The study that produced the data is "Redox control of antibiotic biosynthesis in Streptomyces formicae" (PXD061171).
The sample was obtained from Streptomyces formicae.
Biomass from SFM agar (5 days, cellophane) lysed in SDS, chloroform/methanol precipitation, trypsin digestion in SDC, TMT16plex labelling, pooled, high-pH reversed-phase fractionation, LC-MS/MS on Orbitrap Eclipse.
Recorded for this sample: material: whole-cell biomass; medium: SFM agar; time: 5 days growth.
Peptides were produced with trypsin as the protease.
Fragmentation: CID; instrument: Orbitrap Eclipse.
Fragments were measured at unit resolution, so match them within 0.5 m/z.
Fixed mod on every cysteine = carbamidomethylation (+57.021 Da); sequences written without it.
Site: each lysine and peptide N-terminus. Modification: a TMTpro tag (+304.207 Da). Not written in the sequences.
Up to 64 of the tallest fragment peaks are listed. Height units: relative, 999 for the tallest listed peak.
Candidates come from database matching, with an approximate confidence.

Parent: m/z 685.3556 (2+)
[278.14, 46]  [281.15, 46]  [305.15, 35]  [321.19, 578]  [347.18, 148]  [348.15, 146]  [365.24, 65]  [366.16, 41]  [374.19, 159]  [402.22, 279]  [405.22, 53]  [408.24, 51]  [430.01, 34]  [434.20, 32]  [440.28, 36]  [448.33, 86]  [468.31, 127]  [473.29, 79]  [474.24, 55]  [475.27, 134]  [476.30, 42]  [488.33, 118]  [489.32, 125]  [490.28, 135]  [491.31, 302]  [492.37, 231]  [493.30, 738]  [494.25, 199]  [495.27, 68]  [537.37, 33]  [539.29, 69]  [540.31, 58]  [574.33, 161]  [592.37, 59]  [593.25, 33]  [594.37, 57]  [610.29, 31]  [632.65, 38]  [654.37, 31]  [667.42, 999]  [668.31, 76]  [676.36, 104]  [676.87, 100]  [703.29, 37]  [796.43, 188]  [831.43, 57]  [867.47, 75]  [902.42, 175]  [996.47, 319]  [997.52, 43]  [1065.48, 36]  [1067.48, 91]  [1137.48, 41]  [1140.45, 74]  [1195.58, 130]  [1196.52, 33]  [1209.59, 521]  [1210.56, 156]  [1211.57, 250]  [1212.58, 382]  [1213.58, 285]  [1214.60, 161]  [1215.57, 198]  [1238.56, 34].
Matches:
1. YAQEAEAQR	confident, 99%
Modified residues: only the fixed ones; Elemental formula: C52[13C]7H93N15[15N]2O20; Share of listed intensity explained: 31%; Cleavages seen: 8 of 8; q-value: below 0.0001; Organism: Streptomyces formicae; Neutral mass: 1368.697 Da
Annotated peaks:
[278.14, 46] [none]  [281.15, 46] [none]  [305.15, 35] [none]  [321.19, 578] [none]  [347.18, 148] [none]  [348.15, 146] [none]  [365.24, 65] [none]  [366.16, 41] [none]  [374.19, 159] [y3]  [402.22, 279] [none]  [405.22, 53] [none]  [408.24, 51] [none]  [430.01, 34] [none]  [434.20, 32] [none]  [440.28, 36] [a1]  [448.33, 86] [none]  [468.31, 127] [b1]  [473.29, 79] [none]  [474.24, 55] [none]  [475.27, 134] [none]  [476.30, 42] [none]  [488.33, 118] [none]  [489.32, 125] [none]  [490.28, 135] [none]  [491.31, 302] [none]  [492.37, 231] [none]  [493.30, 738] [none]  [494.25, 199] [none]  [495.27, 68] [none]  [537.37, 33] [none]  [539.29, 69] [b2]  [540.31, 58] [none]  [574.33, 161] [y5]  [592.37, 59] [none]  [593.25, 33] [none]  [594.37, 57] [none]  [610.29, 31] [none]  [632.65, 38] [none]  [654.37, 31] [none]  [667.42, 999] [b3]  [668.31, 76] [b3 M+1]  [676.36, 104] [prec-H2O++]  [676.87, 100] [none]  [703.29, 37] [y6]  [796.43, 188] [b4]  [831.43, 57] [y7]  [867.47, 75] [b5]  [902.42, 175] [y8]  [996.47, 319] [b6]  [997.52, 43] [b6 M+1]  [1065.48, 36] [none]  [1067.48, 91] [b7]  [1137.48, 41] [none]  [1140.45, 74] [none]  [1195.58, 130] [b8]  [1196.52, 33] [b8 M+1]  [1209.59, 521] [none]  [1210.56, 156] [none]  [1211.57, 250] [none]  [1212.58, 382] [none]  [1213.58, 285] [none]  [1214.60, 161] [none]  [1215.57, 198] [none]  [1238.56, 34] [none].